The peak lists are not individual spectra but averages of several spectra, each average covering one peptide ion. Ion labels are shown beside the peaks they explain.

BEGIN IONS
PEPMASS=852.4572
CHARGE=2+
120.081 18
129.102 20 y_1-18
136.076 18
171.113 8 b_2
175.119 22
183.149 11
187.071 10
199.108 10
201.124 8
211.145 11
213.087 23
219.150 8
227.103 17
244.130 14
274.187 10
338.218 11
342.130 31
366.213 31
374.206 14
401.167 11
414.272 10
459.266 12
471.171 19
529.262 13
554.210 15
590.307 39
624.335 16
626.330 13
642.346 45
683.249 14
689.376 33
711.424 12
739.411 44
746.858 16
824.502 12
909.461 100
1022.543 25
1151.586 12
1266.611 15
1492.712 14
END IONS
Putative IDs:
#1 GLVMSM[Oxidation]VSNPIDALLK, tentative, 45%
#2 GLVM[Oxidation]SMVSNPIDALLK, doubtful, 15%
Same sequence; the site is what is uncertain.

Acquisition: Organism(s): Escherichia coli. Fragmentation | HCD.